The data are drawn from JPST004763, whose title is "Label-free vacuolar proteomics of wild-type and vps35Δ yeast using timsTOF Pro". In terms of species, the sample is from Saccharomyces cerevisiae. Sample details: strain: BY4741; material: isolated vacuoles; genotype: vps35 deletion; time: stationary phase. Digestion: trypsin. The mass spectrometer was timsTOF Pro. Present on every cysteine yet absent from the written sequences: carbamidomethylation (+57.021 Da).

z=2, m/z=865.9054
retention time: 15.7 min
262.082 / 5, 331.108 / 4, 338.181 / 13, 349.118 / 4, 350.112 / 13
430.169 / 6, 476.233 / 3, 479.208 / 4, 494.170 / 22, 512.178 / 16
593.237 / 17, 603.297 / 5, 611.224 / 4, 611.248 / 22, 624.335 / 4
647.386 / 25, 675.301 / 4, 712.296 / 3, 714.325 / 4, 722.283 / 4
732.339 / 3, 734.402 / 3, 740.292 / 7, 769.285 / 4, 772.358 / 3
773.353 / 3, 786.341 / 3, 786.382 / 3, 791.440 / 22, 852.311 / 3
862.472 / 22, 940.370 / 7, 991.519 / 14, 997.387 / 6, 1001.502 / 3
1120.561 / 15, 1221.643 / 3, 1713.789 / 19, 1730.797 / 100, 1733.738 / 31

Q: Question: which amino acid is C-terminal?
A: R, arginine.

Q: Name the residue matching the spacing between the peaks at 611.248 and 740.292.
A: The gap comes to 129.044. The residue that fits is glutamate (E), residue mass 129.043.

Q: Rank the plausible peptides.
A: TCSYVEEAGSPLVYR
Probability: 0.99

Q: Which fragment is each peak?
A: b2 = 262.082 | b3-H2O = 331.108 | y2 = 338.181 | b3 = 349.118 | b4-H2O = 494.170 | b4 = 512.178 | b5-H2O = 593.237 | b5 = 611.248 | y5 = 647.386 | a6 = 712.296 | b6-H2O = 722.283 | b6 = 740.292 | y7 = 791.440 | y8 = 862.472 | b8 = 940.370 | y9 = 991.519 | b9 = 997.387 | y10 = 1120.561 | prec = 1730.797

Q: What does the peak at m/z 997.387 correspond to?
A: The ion at m/z 997.387 is b9, corresponding to the first 9 residues (TCSYVEEAG), charge 1+.